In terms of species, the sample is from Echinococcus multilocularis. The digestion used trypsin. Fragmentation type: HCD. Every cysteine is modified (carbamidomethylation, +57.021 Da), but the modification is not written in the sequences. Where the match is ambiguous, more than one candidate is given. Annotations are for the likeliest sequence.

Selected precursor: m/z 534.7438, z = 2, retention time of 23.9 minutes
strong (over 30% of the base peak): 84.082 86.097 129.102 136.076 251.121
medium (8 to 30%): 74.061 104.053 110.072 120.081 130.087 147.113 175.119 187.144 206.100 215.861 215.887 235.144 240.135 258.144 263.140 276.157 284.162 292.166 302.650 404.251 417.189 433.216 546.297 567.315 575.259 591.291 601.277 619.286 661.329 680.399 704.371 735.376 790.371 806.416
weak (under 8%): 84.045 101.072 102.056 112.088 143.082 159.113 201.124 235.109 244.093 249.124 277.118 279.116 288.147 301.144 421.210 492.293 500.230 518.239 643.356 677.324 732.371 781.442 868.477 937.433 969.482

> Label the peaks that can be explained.
* 86.097 = imm(L/I)
* 251.121 = a2
* 120.081 = imm(F)
* 104.053 = imm(M)
* 790.371 = y7
* 175.119 = y1
* 546.297 = y5
* 661.329 = y6
* 433.216 = y4
* 102.056 = imm(E)
* 937.433 = y8
* 84.045 = imm(E-H2O)
* 279.116 = b2
* 112.088 = imm(R-NH3)

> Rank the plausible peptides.
1. MFEDLGNSR (confidence 0.99)
Probably mixed in: RMETTLSTLYKEK, 3+, precursor 533.95. Ions: y1 147.113, y2 276.157, b2 288.147, y3 404.251, b3 417.189, b4 518.239, y4 567.315, b5 619.286, y5 680.399, b6 732.371, y6 781.442, y7 868.477